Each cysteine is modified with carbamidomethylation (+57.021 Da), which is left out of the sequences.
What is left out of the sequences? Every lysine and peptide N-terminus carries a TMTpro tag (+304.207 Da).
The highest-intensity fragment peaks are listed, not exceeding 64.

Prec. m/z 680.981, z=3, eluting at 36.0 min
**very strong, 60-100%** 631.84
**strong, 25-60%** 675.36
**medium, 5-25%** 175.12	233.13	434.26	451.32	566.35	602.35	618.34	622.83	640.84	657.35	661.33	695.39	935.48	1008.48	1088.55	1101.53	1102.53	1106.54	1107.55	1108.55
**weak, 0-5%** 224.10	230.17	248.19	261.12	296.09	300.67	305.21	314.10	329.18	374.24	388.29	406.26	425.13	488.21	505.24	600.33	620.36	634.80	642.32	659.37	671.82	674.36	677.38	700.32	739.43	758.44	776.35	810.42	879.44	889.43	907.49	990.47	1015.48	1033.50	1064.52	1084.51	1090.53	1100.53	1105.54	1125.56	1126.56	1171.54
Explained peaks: y1 = 451.32; y2 = 566.35; y3 = 695.39; y4 = 810.42; b1 = 434.26; b3 = 618.34; b4 = 675.36; b6 = 935.48; b7 = 1064.52; y3-H2O = 677.38; y5-H3PO4 = 879.44; y6-H3PO4 = 1008.48; y7-H3PO4 = 1171.54; y8-H3PO4 2+ = 634.80; b3-H2O = 600.33; b4-H2O = 657.35; a1 = 406.26; a6 = 907.49; intact tag = 305.21
Call: EPSGPYES(ph)DEDK (firm)
Chemical formula: C72[13C]14H132N15[15N]4O35P | Theoretical neutral mass: 2039.9222 Da | Bonds covered: 9 of 11 | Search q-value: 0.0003 | Protein match: Transducin-like enhancer protein 2 (TLE2, Q04725) | Protein positions: 221-232 | Protein's organism: Homo sapiens

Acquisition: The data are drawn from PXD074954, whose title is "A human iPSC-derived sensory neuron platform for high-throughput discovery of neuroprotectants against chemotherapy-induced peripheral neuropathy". Organism(s): Homo sapiens. Conditions of this sample: run type: fraction series; extract: Fe-NTA phosphopeptide enrichment; fraction: 7. Cleavage enzyme: trypsin. Fragmentation by HCD; spectra measured on Orbitrap Ascend.